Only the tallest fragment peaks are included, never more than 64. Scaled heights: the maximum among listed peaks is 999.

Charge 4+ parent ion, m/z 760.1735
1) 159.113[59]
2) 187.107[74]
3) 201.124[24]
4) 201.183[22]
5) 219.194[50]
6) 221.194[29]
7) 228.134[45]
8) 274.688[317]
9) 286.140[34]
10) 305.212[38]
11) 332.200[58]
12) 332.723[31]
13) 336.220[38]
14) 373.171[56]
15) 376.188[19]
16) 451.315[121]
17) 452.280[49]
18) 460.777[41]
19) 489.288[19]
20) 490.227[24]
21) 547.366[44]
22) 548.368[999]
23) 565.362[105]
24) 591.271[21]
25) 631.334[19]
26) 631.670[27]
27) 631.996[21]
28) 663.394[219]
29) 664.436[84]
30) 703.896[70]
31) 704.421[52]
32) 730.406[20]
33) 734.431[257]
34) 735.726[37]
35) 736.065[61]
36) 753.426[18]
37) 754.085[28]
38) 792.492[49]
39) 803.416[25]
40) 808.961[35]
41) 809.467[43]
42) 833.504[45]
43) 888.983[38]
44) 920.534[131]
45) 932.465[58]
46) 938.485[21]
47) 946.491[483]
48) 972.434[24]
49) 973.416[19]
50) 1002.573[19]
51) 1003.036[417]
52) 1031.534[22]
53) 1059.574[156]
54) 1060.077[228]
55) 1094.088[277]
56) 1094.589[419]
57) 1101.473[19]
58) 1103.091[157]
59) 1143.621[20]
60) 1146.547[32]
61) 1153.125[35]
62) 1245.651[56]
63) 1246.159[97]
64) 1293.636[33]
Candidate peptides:
1. [iTRAQ8plex]-FLVQQGC[Carbamidomethyl]IRPLC[Carbamidomethyl]DLLSVADPK[iTRAQ8plex]	0.99
Theoretical neutral mass: 3036.6714 Da
Share of listed intensity explained: 85%
Backbone bonds with an ion: 16 of 20
Protein match: Importin subunit alpha (PHATRDRAFT_29174, B7G5I4)
Protein positions: 420-440
Measured neutral mass: 3036.665 Da
Annotation:
SV-CO internal: 159.113
SV internal: 187.107
LS internal: 201.124
VQ internal: 228.134
y2^2+: 274.688
VAD internal: 286.140
intact tag: 305.212
y3^2+: 332.200
SVAD internal: 373.171
y1: 451.315
b1: 452.280
y2: 548.368
b2: 565.362
y3: 663.394
b3: 664.436
b9^2+: 703.896
y4: 734.431
b4: 792.492
b11^2+: 808.961
b11^2+ iso1: 809.467
y5: 833.504
b12^2+: 888.983
b5: 920.534
b13^2+: 946.491
b14^2+: 1003.036
b15^2+: 1059.574
b15^2+ iso1: 1060.077
b16-H2O^2+: 1094.088
b16-NH3^2+: 1094.589
b16^2+: 1103.091
b17-H2O^2+: 1143.621
b19^2+: 1245.651
b19^2+ iso1: 1246.159

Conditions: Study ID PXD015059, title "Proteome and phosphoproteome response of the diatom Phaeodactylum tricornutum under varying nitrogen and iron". The biological source of the sample is Phaeodactylum tricornutum. Sample details: material: cells. Enzyme: trypsin. The measurements were made on LTQ Orbitrap Velos.